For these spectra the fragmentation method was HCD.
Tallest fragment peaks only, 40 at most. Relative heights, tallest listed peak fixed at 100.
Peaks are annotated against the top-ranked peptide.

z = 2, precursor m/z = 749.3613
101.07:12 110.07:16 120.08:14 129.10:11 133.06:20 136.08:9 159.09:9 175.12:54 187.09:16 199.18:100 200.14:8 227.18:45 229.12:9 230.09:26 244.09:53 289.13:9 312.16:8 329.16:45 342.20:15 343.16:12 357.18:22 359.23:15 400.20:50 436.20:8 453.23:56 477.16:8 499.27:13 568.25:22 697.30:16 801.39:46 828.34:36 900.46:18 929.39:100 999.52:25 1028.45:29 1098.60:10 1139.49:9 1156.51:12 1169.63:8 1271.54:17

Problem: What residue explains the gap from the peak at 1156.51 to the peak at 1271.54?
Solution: The spacing of 115.03 matches aspartate (D), whose residue mass is 115.03.

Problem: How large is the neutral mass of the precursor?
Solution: 1496.708 Da, obtained as 2 × (m/z − 1.00728).

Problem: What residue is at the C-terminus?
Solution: Arginine (R)

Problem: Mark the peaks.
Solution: 175.12 (y1) | 453.23 (y3) | 568.25 (y4) | 697.30 (y5) | 828.34 (y6) | 929.39 (y7) | 1028.45 (y8) | 1156.51 (y9) | 1271.54 (y10) | 227.18 (b2) | 342.20 (b3) | 289.13 (y2-NH3) | 436.20 (y3-NH3) | 1139.49 (y9-NH3) | 199.18 (a2) | 229.12 (internal LD) | 244.09 (internal DQ) | 343.16 (internal DQV) | 357.18 (internal LDQ) | 477.16 (internal TMED) | 101.07 (Imm-Q) | 120.08 (Imm-F)

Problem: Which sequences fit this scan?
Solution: LLDQVTMEDFMR
How sure: almost certain, 99%

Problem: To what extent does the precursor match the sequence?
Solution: Calculated m/z: 749.3574; error: +5.1 ppm.